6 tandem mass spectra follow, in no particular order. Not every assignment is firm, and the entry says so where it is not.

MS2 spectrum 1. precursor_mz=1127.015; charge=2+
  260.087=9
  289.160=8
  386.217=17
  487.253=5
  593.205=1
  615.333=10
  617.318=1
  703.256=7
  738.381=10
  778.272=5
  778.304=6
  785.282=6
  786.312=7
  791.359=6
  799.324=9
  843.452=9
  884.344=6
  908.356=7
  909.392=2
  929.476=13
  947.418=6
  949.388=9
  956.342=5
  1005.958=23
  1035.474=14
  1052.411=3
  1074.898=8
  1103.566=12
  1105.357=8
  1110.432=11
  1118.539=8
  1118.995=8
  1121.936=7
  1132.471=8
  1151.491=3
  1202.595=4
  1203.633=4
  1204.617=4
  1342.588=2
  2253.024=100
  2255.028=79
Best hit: GQGPC[+57.0215]YDSSVVSSSVQGATPGGR
Match probability: 90%
Other possibilities: none in contention
Elemental formula: C91H145N29O36S; Protein match: Envelope polyprotein (env, A0A345IT93); Taxon: Mus musculus; Residues whose order the peaks leave open: G1-G3, P4-D7, S8-V10, S14-Q16, G17-A18, G21-R23
Peak identities:
289.16  y3
386.22  y4
487.25  y5
615.33  y7
738.38  y16^2
778.27  b7
929.48  y10
1005.96  y20^2
1103.57  y12
1132.47  b11-H2O
1202.60  y13
2253.02  precursor

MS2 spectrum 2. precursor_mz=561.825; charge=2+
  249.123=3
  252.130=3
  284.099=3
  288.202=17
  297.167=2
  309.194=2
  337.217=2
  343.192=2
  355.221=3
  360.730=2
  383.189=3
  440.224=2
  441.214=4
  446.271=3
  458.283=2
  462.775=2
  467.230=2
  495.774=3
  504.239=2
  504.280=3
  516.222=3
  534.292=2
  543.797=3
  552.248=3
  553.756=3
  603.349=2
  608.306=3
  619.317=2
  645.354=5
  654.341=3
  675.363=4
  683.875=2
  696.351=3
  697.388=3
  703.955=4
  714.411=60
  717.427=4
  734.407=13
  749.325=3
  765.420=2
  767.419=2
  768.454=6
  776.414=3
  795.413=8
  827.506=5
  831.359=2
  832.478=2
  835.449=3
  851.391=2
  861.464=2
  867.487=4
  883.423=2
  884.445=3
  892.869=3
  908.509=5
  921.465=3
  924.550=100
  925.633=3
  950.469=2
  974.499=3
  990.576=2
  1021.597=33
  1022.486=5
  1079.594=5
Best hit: TPPLPLTDLR
Match probability: 99%
Other possibilities: none in contention
Elemental formula: C51H87N13O15; Protein match: Dynein axonemal heavy chain 1 (Dnah1, E9Q8T7); Taxon: Mus musculus; Residues whose order the peaks leave open: P5-L6, T7-D8, L9-R10
Peak identities:
288.20  y2
462.78  y8^2
504.28  y4
697.39  y6-NH3
714.41  y6
827.51  y7
835.45  b8
924.55  y8
1021.60  y9

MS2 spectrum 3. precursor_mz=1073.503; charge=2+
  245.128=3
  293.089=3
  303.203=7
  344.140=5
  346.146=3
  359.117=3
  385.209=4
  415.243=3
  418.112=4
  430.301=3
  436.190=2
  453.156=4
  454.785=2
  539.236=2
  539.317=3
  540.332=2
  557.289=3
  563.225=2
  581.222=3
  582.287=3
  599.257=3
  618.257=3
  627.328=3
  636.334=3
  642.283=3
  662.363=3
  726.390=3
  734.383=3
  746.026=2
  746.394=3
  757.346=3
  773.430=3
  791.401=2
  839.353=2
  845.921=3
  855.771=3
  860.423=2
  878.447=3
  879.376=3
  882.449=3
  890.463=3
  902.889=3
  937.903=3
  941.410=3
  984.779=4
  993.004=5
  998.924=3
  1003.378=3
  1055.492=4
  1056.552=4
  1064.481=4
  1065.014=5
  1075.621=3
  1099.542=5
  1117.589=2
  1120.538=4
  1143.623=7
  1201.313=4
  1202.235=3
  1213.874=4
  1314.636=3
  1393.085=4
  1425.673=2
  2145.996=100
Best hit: EDDQKEEEAALDLDELVGK
Match probability: 60%
Other possibilities: none in contention
Peak identities:
303.20  y3
773.43  y7
1003.38  b8
1064.48  precursor-H2O^2
1143.62  y11
2146.00  precursor

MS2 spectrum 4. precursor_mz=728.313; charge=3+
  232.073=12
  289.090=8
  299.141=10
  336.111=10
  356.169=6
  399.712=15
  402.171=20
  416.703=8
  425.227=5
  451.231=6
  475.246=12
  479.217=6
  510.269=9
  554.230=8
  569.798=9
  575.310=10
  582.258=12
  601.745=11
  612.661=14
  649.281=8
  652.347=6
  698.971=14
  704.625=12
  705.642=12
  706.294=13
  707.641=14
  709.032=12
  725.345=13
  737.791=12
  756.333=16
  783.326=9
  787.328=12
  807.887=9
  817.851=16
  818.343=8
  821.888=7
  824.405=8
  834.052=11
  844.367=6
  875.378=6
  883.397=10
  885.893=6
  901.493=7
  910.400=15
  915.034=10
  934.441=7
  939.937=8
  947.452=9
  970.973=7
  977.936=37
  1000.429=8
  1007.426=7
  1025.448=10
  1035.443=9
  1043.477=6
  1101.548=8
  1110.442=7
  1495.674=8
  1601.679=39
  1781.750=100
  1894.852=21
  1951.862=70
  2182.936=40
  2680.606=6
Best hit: AC[+57.0215]GLFAASHNEDFPFHAEY
Match probability: 90%
Other possibilities: none in contention
Elemental formula: C99H131N25O30S; Protein match: aldose reductase (Akr1b10, Q8BIV6); Taxon: Mus musculus; Residues whose order the peaks leave open: A1-C2, A6-E11, F13-Y19
Peak identities:
232.07  b2
737.79  y12-H2O^2
817.85  y14^2
910.40  y7
1007.43  y8-H2O
1025.45  y8
1781.75  y15
1894.85  y16
1951.86  y17
2182.94  precursor

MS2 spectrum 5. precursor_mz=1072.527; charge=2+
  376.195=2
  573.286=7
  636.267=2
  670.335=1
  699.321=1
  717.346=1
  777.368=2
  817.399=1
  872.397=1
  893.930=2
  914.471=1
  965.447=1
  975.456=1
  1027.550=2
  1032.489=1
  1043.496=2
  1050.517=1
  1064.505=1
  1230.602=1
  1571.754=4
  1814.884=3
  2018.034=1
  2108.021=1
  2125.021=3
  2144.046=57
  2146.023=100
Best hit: TLDKDPMLLSGTHVMEGSGR
Match probability: 90%
Other possibilities: none in contention
Elemental formula: C89H150N26O31S2; Protein match: Plasma membrane calcium-transporting ATPase 4 (Atp2b4, Q6Q477); Taxon: Mus musculus; Residues whose order the peaks leave open: T1-L2, K4-D5, M7-L8, S10-T12, H13-V14, M15-E16, G17-R20
Peak identities:
376.20  y4
573.29  b5
636.27  y6
670.34  b6
717.35  y7-H2O
777.37  y15-H2O^2
872.40  y8
914.47  b8
965.45  y18^2
1027.55  b9
1230.60  y12
1571.75  y15
1814.88  y17
2144.05  precursor

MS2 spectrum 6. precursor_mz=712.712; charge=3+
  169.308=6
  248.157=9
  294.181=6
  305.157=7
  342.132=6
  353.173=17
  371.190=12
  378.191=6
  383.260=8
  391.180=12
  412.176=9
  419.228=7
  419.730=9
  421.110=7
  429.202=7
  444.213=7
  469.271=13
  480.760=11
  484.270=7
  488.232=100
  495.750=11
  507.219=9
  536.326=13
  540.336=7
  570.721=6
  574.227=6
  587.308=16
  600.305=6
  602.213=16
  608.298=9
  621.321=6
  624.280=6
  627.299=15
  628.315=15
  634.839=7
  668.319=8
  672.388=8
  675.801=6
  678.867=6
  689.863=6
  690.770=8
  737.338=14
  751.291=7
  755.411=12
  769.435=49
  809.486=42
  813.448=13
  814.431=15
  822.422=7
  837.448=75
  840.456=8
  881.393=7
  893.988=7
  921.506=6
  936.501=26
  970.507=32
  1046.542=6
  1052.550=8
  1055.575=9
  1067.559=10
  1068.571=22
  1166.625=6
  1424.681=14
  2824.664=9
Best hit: KGENPTPLVMVSNPHALGFK
Match probability: 90%
Other possibilities: none in contention
Elemental formula: C96H154N26O27S; Protein match: Cation channel sperm-associated auxiliary subunit delta (Catsperd, E9Q9F6); Taxon: Mus musculus; Residues whose order the peaks leave open: K1-N4, P5-T6, P7-L8, S12-N13, H15-G18, F19-K20
Peak identities:
294.18  y2
305.16  b6-H2O^2
412.18  b4-NH3
419.23  b8^2
429.20  b4
627.30  b6
672.39  y6
755.41  y14^2
769.44  y7
837.45  b8
936.50  b9
970.51  y9
1052.55  y10-NH3
1067.56  b10
1068.57  precursor^2
1166.63  b11

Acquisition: The sample under study is from Mus musculus. Digestion of the proteins employed trypsin. Measured on timsTOF Pro. The peak lists were processed by MaxQuant, which moves fragments of known charge to their 1+ m/z.